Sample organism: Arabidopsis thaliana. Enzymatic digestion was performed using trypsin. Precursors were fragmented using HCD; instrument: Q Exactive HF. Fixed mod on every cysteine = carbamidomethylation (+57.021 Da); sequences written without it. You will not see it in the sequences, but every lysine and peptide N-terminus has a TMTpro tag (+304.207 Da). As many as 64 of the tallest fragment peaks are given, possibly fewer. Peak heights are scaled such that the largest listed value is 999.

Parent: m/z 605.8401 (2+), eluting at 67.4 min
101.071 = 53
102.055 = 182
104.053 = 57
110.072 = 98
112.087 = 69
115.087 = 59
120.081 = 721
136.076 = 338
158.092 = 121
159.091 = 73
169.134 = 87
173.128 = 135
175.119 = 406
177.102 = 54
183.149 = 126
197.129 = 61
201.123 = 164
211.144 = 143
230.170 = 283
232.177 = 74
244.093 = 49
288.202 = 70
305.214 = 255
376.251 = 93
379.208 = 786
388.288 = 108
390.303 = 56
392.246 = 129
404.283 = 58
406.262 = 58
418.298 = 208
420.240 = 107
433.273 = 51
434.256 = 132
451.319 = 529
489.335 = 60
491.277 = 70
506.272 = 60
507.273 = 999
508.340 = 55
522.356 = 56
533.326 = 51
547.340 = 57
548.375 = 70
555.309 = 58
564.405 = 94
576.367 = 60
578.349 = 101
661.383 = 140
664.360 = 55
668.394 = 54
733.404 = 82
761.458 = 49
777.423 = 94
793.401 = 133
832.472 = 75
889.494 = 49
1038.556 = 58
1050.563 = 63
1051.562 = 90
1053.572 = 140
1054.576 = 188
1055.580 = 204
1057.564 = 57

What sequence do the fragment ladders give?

At charge 2+, a precursor m/z of 605.8401 gives a neutral mass of 1209.666 Da.

y series, read from the C-terminus, beginning at water plus a proton (19.018):
y1 175.119: +156.101 = R
y3 379.208: +204.089 = a gap that fits F + G (order open)
y(n) 777.423: +398.215 = a stretch that the mass alone does not identify
Final y -> MH+: 433.25 = E with the terminal +304.21

Take a proton (1.007) as the start and read the b series from the N-terminus:
b1 434.256: +433.249 = E with the terminal +304.21
b2 491.277: +57.021 = G
b(n) 832.472: +341.195 = a stretch that the mass alone does not identify
b(n) 889.494: +57.022 = G
MH+ - H2O - last b ion: 303.17 = a gap that fits F + R (order open)

Given the precursor mass, the b ion at 889.494 and the y ion at 175.119 break bonds that are 147.07 apart: F

The steps fix EG{341.195}GFR, where a mass stands for residues that they leave open.

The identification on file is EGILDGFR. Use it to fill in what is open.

ILD weighs 341.195, for the gap of 341.195.
Total: 1209.668 Da calculated, 1209.666 Da from the precursor.

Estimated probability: 0.90
Annotated peaks: 102.055 (immonium E), 112.087 (immonium R-NH3), 120.081 (immonium F), 158.092 (y1-NH3), 175.119 (y1), 305.214 (whole tag), 379.208 (y3), 406.262 (a1), 434.256 (b1), 491.277 (b2), 576.367 (a3), 777.423 (y7), 832.472 (b5), 889.494 (b6)